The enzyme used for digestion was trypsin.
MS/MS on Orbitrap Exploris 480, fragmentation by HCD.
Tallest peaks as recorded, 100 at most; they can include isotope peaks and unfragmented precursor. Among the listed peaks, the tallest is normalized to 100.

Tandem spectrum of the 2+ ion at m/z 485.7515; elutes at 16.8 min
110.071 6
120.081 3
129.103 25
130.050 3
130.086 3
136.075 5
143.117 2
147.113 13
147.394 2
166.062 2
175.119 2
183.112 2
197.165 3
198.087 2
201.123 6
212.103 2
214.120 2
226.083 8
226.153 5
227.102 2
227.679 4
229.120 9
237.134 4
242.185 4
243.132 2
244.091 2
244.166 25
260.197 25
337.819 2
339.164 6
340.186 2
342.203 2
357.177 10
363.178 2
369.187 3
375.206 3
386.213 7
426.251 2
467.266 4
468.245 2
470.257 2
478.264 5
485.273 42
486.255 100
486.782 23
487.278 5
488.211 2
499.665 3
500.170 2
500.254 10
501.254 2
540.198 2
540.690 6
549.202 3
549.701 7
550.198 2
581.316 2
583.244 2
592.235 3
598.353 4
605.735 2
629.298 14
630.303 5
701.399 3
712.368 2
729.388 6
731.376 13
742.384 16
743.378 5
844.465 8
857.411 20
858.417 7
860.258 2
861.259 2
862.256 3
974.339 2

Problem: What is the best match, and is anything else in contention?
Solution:
  IDIENPNR: 99%

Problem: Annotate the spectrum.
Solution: y1 = 175.119, a2 = 201.123, b2 = 229.120, int IEN-H2O = 339.164, b3 = 342.203, int IEN = 357.177, y6-NH3++ = 363.178, y3-NH3 = 369.187, y3 = 386.213, y4 = 500.254, y4 iso1 = 501.254, y5 = 629.298, y5 iso1 = 630.303, y6 = 742.384, y7 = 857.411, y7 iso1 = 858.417

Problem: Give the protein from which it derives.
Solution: 28 kDa heat- and acid-stable phosphoprotein (PDAP1, Q13442), residues 81 to 88.